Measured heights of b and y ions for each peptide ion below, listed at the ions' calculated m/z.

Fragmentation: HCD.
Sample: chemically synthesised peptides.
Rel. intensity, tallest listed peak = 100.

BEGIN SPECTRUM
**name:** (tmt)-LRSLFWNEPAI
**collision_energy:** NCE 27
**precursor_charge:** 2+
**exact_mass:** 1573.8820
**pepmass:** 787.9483
Peak  Peak m/z  norm. int.  ion
1  203.139  7  y2
2  300.192  66  y3
3  343.254  5  b1
4  429.234  4  y4
5  516.813  3  b6++
6  573.835  13  b7++
7  638.356  100  b8++
8  686.882  33  b9++
9  722.401  66  b10++
10  846.540  6  b5
11  1032.619  5  b6
12  1146.662  9  b7
13  1232.642  3  y10
14  1275.705  51  b8
END SPECTRUM

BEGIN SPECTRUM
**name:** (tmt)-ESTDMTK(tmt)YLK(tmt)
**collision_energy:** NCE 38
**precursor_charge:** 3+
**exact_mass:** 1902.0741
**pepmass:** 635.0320
Peak  Peak m/z  norm. int.  ion
1  359.213  43  b1
2  376.276  100  y1
3  446.245  14  b2
4  489.360  56  y2
5  505.344  12  y4++
6  547.292  7  b3
7  555.868  13  y5++
8  621.388  99  y6++
9  626.336  28  b7++
10  652.423  40  y3
11  662.319  85  b4
12  678.902  11  y7++
13  707.868  18  b8++
14  729.426  6  y8++
15  764.410  19  b9++
16  772.942  33  y9++
17  793.360  12  b5
18  894.408  8  b6
19  1009.681  2  y4
END SPECTRUM

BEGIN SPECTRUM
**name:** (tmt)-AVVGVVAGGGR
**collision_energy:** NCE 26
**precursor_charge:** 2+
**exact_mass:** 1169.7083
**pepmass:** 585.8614
Peak  Peak m/z  norm. int.  ion
1  175.119  20  y1
2  301.207  83  b1
3  346.183  10  y4
4  400.276  93  b2
5  417.220  10  y5
6  499.344  71  b3
7  516.289  21  y6
8  556.366  13  b4
9  655.434  55  b5
10  672.379  79  y8
11  754.502  62  b6
12  771.447  98  y9
13  825.540  41  b7
14  870.516  100  y10
15  882.561  15  b8
16  939.582  15  b9
END SPECTRUM

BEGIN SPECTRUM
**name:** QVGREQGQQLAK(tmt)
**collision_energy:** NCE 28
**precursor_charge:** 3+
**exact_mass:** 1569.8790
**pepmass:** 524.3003
Peak  Peak m/z  norm. int.  ion
1  224.160  3  y2++
2  228.134  6  b2
3  280.702  3  y3++
4  344.731  3  y4++
5  376.276  30  y1
6  378.193  8  b7++
7  442.223  9  b8++
8  447.313  100  y2
9  506.252  19  b9++
10  560.397  42  y3
11  562.794  7  b10++
12  570.299  2  b5
13  672.383  39  y10++
14  688.456  16  y4
15  698.358  4  b6
16  721.917  5  y11++
17  755.379  4  b7
18  883.438  8  b8
19  1011.497  2  b9
END SPECTRUM

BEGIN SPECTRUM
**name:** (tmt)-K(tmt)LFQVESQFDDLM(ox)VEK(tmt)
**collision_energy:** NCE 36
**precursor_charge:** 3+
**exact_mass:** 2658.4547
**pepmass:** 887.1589
Peak  Peak m/z  norm. int.  ion
1  294.218  7  b1++
2  350.760  12  b2++
3  376.276  58  y1
4  424.294  27  b3++
5  488.323  99  b4++
6  505.318  72  y2
7  537.857  53  b5++
8  587.428  20  b1
9  602.379  100  b6++
10  604.387  67  y3
11  645.895  49  b7++
12  700.512  11  b2
13  709.924  57  b8++
14  751.422  22  y4
15  783.458  15  b9++
16  840.972  36  b10++
17  847.581  15  b3
18  864.506  9  y5
19  898.485  98  b11++
20  955.027  20  b12++
21  975.639  30  b4
22  979.533  10  y6
23  1028.545  6  b13++
24  1074.708  18  b5
25  1094.560  13  y7
26  1142.600  1  b15++
27  1203.750  25  b6
28  1241.629  9  y8
29  1290.782  11  b7
30  1369.687  2  y9
31  1418.841  8  b8
32  1456.719  3  y10
33  1565.909  2  b9
34  1585.762  2  y11
35  1680.936  3  b10
36  1795.963  4  b11
END SPECTRUM

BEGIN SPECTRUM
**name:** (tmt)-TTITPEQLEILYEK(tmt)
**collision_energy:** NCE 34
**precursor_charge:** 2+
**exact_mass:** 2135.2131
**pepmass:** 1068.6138
Peak  Peak m/z  norm. int.  ion
1  331.218  29  b1
2  376.276  51  y1
3  432.266  49  b2
4  505.318  29  y2
5  545.350  66  b3
6  646.397  100  b4
7  668.382  38  y3
8  745.919  2  y10++
9  781.466  30  y4
10  796.443  1  y11++
11  872.493  10  b6
12  894.550  15  y5
13  1000.551  10  b7
14  1023.592  11  y6
15  1113.635  6  b8
16  1136.676  7  y7
17  1242.678  11  b9
18  1264.735  5  y8
19  1355.762  7  b10
20  1393.778  1  y9
21  1468.846  5  b11
22  1490.830  23  y10
23  1591.878  7  y11
24  1631.909  1  b12
25  1806.010  1  y13
END SPECTRUM

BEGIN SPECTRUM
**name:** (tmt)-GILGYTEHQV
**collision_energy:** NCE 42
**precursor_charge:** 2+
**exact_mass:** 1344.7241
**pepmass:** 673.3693
Peak  Peak m/z  norm. int.  ion
1  118.086  5  y1
2  246.145  9  y2
3  287.192  40  b1
4  383.204  15  y3
5  400.276  83  b2
6  513.360  56  b3
7  550.801  6  b8++
8  570.381  100  b4
9  614.830  1  b9++
10  733.445  61  b5
11  834.492  44  b6
12  963.535  43  b7
END SPECTRUM